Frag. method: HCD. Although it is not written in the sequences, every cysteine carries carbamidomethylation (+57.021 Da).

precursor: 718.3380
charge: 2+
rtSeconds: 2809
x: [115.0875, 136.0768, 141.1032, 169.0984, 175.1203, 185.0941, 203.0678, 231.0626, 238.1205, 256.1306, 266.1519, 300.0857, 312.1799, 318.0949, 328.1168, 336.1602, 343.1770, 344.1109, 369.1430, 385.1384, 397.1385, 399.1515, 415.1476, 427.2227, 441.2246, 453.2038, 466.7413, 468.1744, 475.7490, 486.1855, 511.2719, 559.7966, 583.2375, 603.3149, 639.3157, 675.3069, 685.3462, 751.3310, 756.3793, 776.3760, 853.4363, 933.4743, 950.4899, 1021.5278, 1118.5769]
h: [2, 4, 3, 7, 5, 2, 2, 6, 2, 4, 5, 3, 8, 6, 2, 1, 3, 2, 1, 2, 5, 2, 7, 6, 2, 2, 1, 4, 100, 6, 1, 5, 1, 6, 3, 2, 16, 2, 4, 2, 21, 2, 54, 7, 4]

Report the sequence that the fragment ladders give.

Precursor at m/z 718.3380 and 2+, hence neutral mass 1434.661 Da.

The y ladder begins at 19.018 (water plus a proton) and is read from the C-terminus:
y1 175.1203: +156.1025 = R
y2 312.1799: +137.0596 = H
y3 441.2246: +129.0447 = E
y5 685.3462: +244.1216 = tentatively F + P, or L/I + M, order unknown
y6 756.3793: +71.0331 = A
y7 853.4363: +97.0570 = P
y8 950.4899: +97.0536 = P
y9 1021.5278: +71.0379 = A
y10 1118.5769: +97.0491 = P
MH+ - last y ion: 317.09 = an unassigned stretch

Reading the b ions from the N-terminus, with a proton (1.007) as the start:
b2 231.0626: +230.0553 = perhaps D + D
b3 318.0949: +87.0323 = S
b4 415.1476: +97.0527 = P
b5 486.1855: +71.0379 = A
b6 583.2375: +97.0520 = P
b8 751.3310: +168.0935 = tentatively A + P, order unknown

Putting the steps together: {230.0553}SPAPPA{244.1216}EHR. This is not a full sequence.

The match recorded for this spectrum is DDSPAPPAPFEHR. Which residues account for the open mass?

230.0553 = DD (calculated 230.054)
244.1216 = PF (calculated 244.121)
Total: 1434.653 Da calculated, 1434.661 Da from the precursor.

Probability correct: 0.99
Annotation: {"int. PA-CO": 141.1032, "int. PA": 169.0984, "y1": 175.1203, "int. SP": 185.0941, "a2": 203.0678, "b2": 231.0626, "int. SPA-H2O": 238.1205, "int. SPA": 256.1306, "int. PAP": 266.1519, "b3-H2O": 300.0857, "y2": 312.1799, "b3": 318.0949, "b4-H2O": 397.1385, "b4": 415.1476, "y7²⁺": 427.2227, "y3": 441.2246, "y8-H2O²⁺": 466.7413, "b5-H2O": 468.1744, "y8²⁺": 475.7490, "b5": 486.1855, "y9²⁺": 511.2719, "y10²⁺": 559.7966, "b6": 583.2375, "y11²⁺": 603.3149, "int. PPAPFE": 639.3157, "y5": 685.3462, "b8": 751.3310, "y6": 756.3793, "y7": 853.4363, "y8": 950.4899, "y9": 1021.5278, "y10": 1118.5769}